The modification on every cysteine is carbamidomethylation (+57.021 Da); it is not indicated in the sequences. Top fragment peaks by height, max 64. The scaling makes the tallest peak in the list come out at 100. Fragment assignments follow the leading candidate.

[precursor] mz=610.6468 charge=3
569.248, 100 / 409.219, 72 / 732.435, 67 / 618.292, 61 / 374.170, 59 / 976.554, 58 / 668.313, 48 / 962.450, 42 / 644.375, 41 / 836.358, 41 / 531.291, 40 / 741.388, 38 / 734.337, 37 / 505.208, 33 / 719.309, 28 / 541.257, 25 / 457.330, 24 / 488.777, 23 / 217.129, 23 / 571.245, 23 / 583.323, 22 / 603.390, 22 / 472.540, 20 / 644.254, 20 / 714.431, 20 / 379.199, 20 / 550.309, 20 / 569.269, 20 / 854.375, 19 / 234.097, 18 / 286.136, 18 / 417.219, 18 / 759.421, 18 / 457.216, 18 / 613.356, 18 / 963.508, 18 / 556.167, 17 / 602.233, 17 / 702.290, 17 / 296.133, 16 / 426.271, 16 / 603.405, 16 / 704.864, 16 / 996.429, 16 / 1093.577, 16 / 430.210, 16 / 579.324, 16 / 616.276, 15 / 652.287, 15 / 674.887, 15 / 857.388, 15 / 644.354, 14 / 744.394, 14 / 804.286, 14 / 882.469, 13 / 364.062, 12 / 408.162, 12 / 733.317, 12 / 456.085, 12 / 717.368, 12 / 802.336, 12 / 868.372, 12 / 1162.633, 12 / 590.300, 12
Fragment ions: 296.13 = b3, 374.17 = int PFE, 409.22 = b4, 430.21 = int GICV, 488.78 = y8++, 505.21 = int PFEM, 541.26 = a5, 569.25 = b5, 603.39 = y5, 618.29 = int PFEMI, 668.31 = b6, 714.43 = y6-H2O, 732.44 = y6, 836.36 = b8-H2O, 854.38 = b8, 976.55 = y8, 1162.63 = y10
Assignment: THGICVADPFEMIVLK (90%)
Theoretical neutral mass: 1828.9216 Da | Share of listed intensity explained: 43% | Bond coverage: 7 of 15 | Observed mass: 1828.919 Da | Order not shown by the fragments: T1-G3, A7-D8, P9-F10, M12-K16
Further peaks fit a co-eluting peptide: DLKDFDLDINLEVAGR, charge 3, m/z 611.65; its peaks: 531.29 = y5, 644.38 = y6, 734.34 = b6, 962.45 = b8

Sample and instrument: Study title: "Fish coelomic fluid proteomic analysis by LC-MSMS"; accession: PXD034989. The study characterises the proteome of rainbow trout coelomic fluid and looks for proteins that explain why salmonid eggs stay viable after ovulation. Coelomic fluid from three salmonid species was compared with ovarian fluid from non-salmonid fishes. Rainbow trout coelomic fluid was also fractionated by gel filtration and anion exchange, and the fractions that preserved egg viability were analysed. Enzyme: trypsin. Instrument of acquisition: timsTOF Pro.